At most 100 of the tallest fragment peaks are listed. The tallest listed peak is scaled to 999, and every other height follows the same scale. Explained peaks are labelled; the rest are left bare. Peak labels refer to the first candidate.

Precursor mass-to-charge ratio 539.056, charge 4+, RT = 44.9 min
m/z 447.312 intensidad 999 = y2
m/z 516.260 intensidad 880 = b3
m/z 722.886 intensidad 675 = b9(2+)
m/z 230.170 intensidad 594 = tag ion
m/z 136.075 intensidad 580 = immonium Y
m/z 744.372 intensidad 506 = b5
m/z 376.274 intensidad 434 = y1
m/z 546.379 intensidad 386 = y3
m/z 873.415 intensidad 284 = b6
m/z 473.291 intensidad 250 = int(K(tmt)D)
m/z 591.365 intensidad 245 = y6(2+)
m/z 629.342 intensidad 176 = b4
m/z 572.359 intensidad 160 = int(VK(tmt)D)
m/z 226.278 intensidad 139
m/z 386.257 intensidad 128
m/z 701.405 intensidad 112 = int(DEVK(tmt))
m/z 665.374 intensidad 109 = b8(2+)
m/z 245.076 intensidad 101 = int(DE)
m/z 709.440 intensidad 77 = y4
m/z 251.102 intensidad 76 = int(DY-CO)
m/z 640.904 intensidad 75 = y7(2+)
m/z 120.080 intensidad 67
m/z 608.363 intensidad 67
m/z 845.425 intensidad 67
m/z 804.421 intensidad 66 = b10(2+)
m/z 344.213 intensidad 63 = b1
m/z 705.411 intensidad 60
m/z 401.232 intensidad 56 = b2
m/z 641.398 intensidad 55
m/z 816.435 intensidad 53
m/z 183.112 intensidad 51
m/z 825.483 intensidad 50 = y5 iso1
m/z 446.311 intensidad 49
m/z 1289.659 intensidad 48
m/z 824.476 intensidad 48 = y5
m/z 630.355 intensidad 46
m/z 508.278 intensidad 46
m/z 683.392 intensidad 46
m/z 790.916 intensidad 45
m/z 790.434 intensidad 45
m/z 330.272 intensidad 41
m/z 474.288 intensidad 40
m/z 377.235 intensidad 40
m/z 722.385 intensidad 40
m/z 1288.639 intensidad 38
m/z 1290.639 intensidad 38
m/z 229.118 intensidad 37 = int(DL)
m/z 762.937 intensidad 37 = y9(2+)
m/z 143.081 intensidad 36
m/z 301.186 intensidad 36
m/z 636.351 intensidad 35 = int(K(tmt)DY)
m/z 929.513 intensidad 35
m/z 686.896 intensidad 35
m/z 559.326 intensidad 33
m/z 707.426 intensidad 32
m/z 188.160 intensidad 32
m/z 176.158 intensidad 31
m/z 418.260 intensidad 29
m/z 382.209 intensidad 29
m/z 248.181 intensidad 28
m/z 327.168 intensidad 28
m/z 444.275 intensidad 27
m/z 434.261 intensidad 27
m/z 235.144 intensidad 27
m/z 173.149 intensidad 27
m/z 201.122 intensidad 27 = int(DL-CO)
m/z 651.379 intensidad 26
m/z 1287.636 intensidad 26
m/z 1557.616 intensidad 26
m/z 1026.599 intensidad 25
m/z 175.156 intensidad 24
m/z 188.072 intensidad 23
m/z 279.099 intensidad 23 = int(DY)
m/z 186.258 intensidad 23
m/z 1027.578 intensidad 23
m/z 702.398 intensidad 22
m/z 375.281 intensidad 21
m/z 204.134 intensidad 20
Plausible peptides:
- (tmt)-NGDLDEVK(tmt)DYVAK(tmt) - 99%
Modifications: a TMT 6/10/11-plex tag on the N-terminus, a TMT 6/10/11-plex tag on K8 and a TMT 6/10/11-plex tag on K13
Calculated monoisotopic mass: 2152.1984 Da
Explained intensity: 78%
Bond coverage: 12 of 12
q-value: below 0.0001
From protein: Myotrophin (MTPN, P58546)
Protein's organism: Homo sapiens
Residues whose order the peaks leave open: none

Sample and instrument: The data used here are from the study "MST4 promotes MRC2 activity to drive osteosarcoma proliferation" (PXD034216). The sample originates from Homo sapiens. Conditions of this sample: strain: SaOS-2; material: osteosarcoma cells; tmt mix: MST4 overexpression and empty vector control, three replicates each. enzyme=trypsin. The measurements used Orbitrap Fusion as the mass spectrometer and HCD for fragmentation.